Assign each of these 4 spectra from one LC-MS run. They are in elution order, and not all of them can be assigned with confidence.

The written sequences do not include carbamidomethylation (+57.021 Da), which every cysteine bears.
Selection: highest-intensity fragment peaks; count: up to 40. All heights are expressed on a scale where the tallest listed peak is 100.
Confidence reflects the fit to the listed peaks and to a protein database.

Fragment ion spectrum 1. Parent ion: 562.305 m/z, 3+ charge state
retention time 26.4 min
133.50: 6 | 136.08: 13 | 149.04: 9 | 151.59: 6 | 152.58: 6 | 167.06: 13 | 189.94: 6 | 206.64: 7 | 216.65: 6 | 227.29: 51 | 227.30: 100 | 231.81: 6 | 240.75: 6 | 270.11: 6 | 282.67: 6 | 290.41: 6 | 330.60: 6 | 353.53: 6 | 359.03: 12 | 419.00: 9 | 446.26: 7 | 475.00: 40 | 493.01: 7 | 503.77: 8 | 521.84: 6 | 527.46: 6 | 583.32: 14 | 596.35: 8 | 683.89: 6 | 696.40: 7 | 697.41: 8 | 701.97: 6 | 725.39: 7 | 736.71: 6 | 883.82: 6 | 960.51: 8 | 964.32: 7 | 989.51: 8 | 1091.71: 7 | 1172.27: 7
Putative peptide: RVSPVGETYIHEGLK (prob. 0.90)
PTMs: none; Calculated monoisotopic mass: 1683.8944 Da; Taxon: Homo sapiens
Annotated peaks: y4+ at 446.26; y5+ at 583.32; y6+ at 696.40; y8+ at 960.51; b6+ at 596.35; b7+ at 725.39; b9+ at 989.51; imm Y at 136.08

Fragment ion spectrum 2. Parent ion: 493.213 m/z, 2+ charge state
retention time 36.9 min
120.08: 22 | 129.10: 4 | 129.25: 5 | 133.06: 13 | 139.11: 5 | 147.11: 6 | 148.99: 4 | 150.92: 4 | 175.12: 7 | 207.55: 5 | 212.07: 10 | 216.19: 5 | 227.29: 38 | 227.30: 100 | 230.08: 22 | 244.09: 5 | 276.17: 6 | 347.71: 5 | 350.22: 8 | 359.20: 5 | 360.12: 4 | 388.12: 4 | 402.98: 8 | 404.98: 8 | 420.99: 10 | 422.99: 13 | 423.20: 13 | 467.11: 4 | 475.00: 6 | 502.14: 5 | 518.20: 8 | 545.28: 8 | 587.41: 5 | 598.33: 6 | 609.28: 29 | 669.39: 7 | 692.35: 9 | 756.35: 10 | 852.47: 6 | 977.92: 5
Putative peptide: DNFWM(ox)TR (prob. 0.99)
PTMs: oxidation on M5; Calculated monoisotopic mass: 984.4124 Da; Taxon: Homo sapiens
Annotated peaks: y1+ at 175.12; y2+ at 276.17; y3+ at 423.20; y4+ at 609.28; y5+ at 756.35; b2+ at 230.08; y3-CH4SO+ at 359.20; y4-CH4SO+ at 545.28; y5-CH4SO+ at 692.35; b2-H2O+ at 212.07; b3-NH3+ at 360.12; imm F at 120.08

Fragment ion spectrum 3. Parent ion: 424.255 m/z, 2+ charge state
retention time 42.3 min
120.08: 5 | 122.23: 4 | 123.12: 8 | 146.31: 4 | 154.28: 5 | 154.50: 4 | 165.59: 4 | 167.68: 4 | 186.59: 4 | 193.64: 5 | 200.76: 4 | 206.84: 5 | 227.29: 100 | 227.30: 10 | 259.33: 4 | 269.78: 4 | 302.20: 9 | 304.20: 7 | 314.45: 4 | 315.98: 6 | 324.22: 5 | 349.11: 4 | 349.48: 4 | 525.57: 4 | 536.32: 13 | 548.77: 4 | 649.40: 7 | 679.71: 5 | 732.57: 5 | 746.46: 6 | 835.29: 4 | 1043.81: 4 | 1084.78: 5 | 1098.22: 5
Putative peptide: TPITLFR (prob. 0.80)
Annotated peaks: y4+ at 536.32; y5+ at 649.40; y6+ at 746.46; imm F at 120.08

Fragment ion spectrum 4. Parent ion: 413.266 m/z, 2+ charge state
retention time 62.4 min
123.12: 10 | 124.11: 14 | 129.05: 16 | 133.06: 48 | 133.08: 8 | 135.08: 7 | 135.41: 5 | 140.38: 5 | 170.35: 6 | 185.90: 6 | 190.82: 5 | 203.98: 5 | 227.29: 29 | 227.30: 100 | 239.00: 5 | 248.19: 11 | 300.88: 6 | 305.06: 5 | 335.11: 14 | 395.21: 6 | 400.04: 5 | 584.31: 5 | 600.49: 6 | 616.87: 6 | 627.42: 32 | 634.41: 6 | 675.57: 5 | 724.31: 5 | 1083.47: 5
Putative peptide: no confident match

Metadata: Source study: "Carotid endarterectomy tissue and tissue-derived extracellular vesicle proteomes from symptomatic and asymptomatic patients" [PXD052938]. The sample was taken from Homo sapiens. enzyme=trypsin. Which instrument and fragmentation? Orbitrap Exploris 480 and HCD.